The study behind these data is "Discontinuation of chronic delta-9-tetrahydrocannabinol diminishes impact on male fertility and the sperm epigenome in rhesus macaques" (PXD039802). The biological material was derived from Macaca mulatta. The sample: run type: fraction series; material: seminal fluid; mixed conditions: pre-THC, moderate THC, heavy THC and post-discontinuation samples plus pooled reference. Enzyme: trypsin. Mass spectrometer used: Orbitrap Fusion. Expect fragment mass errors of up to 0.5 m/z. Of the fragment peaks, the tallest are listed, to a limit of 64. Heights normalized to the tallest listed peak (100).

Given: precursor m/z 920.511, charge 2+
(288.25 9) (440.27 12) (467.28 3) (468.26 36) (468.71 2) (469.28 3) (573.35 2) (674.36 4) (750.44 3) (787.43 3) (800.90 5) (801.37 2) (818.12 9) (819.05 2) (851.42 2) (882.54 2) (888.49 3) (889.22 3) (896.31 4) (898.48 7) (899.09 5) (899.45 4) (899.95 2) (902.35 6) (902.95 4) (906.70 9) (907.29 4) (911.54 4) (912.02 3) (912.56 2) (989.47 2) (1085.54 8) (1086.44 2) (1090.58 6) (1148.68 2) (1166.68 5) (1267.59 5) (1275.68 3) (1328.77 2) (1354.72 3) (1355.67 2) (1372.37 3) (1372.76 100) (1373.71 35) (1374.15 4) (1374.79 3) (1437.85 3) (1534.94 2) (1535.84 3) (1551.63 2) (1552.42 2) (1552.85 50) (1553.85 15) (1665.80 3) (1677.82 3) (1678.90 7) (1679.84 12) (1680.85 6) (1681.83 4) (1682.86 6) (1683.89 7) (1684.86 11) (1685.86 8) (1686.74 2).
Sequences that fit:
* [TMTpro]-YPGQTTTLTGLDIR | very strong
Calculated mass: 1839.0063 Da
Matched intensity: 65%
Backbone bonds with an ion: 11 of 13
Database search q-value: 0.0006
Order taken from the database: G3-Q4, G10-L11
Annotation: 288.25 y2, 440.27 a1, 468.26 b1, 573.35 y5, 674.36 y6, 750.44 b4, 787.43 y7, 851.42 b5, 888.49 y8, 911.54 precursor-H2O(2+), 1090.58 y10, 1148.68 b8-H2O, 1166.68 b8, 1267.59 b9, 1275.68 y12, 1354.72 y13-H2O, 1372.76 y13, 1373.71 y13 isotope, 1437.85 b11, 1535.84 b12-NH3, 1552.85 b12, 1553.85 b12 isotope, 1665.80 b13